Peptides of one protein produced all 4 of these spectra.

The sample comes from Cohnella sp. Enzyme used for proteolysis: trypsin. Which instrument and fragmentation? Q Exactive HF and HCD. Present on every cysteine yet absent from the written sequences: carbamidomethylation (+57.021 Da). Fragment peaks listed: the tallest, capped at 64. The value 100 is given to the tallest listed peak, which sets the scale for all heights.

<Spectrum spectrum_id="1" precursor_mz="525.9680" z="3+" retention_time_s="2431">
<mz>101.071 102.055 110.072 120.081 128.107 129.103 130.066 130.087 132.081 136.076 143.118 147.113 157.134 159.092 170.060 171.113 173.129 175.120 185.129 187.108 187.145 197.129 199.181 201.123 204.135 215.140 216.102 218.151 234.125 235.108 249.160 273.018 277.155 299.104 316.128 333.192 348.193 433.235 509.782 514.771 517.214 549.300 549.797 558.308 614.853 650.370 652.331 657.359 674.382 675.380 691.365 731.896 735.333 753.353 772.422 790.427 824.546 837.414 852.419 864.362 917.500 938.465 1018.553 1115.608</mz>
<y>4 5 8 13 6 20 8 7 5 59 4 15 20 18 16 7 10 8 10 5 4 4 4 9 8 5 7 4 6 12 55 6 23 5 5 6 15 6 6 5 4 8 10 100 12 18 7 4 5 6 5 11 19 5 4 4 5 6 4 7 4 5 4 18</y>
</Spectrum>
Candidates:
  LYAIPTNKEITQGK - 0.99
Matched peaks:
101.071: imm(Q)
102.055: imm(E)
129.103: y1-H2O
130.087: y1-NH3
136.076: imm(Y)
147.113: y1
157.134: internal-AI-CO
185.129: internal-AI
187.108: y2-NH3
187.145: internal-IT-CO
197.129: internal-IT-H2O
204.135: y2
215.140: internal-IT
235.108: internal-YA
249.160: a2
277.155: b2
348.193: b3
509.782: y9++
549.300: y10-H2O++
549.797: y10-NH3++
558.308: y10++
614.853: y11++
650.370: y12++
657.359: y6-H2O
731.896: y13++
917.500: y8
1018.553: y9
1115.608: y10

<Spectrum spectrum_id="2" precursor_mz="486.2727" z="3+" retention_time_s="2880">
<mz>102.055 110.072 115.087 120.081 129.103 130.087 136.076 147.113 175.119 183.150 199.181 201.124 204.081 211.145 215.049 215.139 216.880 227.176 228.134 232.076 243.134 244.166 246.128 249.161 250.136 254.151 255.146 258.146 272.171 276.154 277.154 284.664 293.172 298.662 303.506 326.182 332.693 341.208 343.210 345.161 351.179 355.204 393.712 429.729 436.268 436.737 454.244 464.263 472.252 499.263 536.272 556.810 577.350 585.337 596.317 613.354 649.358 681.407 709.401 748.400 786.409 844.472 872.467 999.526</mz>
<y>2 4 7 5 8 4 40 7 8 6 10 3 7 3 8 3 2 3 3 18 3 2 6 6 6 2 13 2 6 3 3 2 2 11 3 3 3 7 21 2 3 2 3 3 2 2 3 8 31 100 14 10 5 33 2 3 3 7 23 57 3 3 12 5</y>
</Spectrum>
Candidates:
  DRLNPLYLEAPR - 0.99
Matched peaks:
102.055: imm(E)
136.076: imm(Y)
175.119: y1
183.150: internal-PL-CO
211.145: internal-PL
215.139: internal-LE-CO
228.134: internal-LN
243.134: internal-LE
249.161: internal-LY-CO
250.136: b4++
255.146: y2-NH3
272.171: y2
277.154: internal-LY
293.172: y5++
298.662: b5++
326.182: y3-NH3
343.210: y3
355.204: b6++
436.737: b7++
454.244: y4-H2O
472.252: y4
499.263: b4
585.337: y5
596.317: b5
681.407: a6
709.401: b6
748.400: y6
844.472: a7
872.467: b7

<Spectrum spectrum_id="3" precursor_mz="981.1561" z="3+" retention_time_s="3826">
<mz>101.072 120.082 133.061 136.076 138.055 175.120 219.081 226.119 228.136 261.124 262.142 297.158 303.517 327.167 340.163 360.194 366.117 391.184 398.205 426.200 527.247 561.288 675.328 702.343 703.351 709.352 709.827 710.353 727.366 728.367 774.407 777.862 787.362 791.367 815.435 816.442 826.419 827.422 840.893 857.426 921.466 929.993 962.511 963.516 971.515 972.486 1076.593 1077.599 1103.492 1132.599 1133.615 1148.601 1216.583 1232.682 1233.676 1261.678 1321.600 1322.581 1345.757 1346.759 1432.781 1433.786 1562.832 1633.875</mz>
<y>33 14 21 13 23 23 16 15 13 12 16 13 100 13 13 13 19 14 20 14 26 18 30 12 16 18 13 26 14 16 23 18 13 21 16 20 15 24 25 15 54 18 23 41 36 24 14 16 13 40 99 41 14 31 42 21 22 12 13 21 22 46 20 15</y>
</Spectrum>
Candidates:
  AM(+15.99)M(+15.99)VLNYLHTDPYVINLFVNGIEDK - 0.99
Matched peaks:
120.082: imm(F)
136.076: imm(Y)
219.081: b2
262.142: y2
360.194: internal-M(+15.99)VL
366.117: b3
391.184: y3
561.288: y5
675.328: y6
709.827: b12++
774.407: y7
791.367: b13++
840.893: b14++
921.466: y8
1148.601: y10
1261.678: y11
1321.600: b11

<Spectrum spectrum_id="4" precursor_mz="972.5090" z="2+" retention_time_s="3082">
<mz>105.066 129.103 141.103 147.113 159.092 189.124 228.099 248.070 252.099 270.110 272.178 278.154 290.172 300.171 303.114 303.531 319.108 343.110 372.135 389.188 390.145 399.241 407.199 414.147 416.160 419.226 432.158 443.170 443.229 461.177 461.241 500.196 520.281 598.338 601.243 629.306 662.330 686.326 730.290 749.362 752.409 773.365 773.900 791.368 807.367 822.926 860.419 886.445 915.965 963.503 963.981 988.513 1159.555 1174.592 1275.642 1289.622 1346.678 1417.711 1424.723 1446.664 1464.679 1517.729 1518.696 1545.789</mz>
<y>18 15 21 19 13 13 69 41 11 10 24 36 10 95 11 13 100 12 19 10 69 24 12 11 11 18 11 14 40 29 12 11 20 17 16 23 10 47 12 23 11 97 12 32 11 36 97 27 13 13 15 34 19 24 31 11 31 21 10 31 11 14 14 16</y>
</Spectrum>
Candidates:
  IWVQAATWKPGADIEMK - 0.99
Matched peaks:
129.103: y1-H2O
147.113: y1
159.092: imm(W)
272.178: a2
278.154: y2
300.171: b2
389.188: y3-H2O
399.241: b3
407.199: y3
520.281: y4
598.338: b5
752.409: b7-H2O
822.926: y15++
860.419: y8
915.965: y16++
963.503: prec-H2O++
988.513: y9
1174.592: y10
1275.642: y11
1346.678: y12
1417.711: y13
1424.723: b13
1545.789: y14

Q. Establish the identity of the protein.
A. ABC transporter substrate-binding protein (KB449_19570, A0ABT6TMN1, Cohnella hashimotonis).

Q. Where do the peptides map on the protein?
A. DRLNPLYLEAPR (162-173), LYAIPTNKEITQGK (178-191), IWVQAATWKPGADIEMK (328-344), AMMVLNYLHTDPYVINLFVNGIEDK (385-409).

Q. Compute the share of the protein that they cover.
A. 13%, that is 68 of 538 residues.